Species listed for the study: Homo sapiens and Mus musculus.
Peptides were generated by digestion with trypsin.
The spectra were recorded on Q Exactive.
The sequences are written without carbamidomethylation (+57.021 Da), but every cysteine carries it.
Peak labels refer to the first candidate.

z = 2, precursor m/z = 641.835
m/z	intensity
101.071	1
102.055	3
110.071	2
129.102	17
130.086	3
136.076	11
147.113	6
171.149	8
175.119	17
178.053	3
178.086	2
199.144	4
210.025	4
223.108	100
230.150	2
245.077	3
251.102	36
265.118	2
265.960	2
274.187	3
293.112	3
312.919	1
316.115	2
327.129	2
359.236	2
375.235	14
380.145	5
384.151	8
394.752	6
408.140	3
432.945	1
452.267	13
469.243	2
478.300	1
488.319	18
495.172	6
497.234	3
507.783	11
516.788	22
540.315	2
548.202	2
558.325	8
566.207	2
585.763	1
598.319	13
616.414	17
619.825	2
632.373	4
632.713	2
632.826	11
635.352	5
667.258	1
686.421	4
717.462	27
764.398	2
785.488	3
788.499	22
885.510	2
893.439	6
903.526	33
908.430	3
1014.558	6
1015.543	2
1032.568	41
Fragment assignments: E immonium = 102.055, Y immonium = 136.076, y1 = 175.119, a2 = 223.108, internal TK = 230.150, internal ED = 245.077, b2 = 251.102, internal YE-CO = 265.118, y2 = 274.187, internal YE = 293.112, internal EDA = 316.115, y6(2+) = 359.236, y3 = 375.235, b3 = 380.145, y7(2+) = 394.752, internal YED = 408.140, y8(2+) = 452.267, y4 = 488.319, b4 = 495.172, y9-H2O(2+) = 507.783, y9(2+) = 516.788, b5-H2O = 548.202, b5 = 566.207, y10(2+) = 598.319, y5 = 616.414, p-H2O(2+) = 632.826, b6 = 667.258, y6 = 717.462, y7 = 788.499, y8-H2O = 885.510, y8 = 903.526, b8 = 908.430, y9-H2O = 1014.558, y9-NH3 = 1015.543, y9 = 1032.568
Best hit: SYEDATKITVR
Est. probability: 99%
PTMs: none
Elemental formula: C55H91N15O20
Intensity explained: 81%
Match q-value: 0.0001
Measured neutral mass: 1281.655 Da
Residues the ladder does not order: none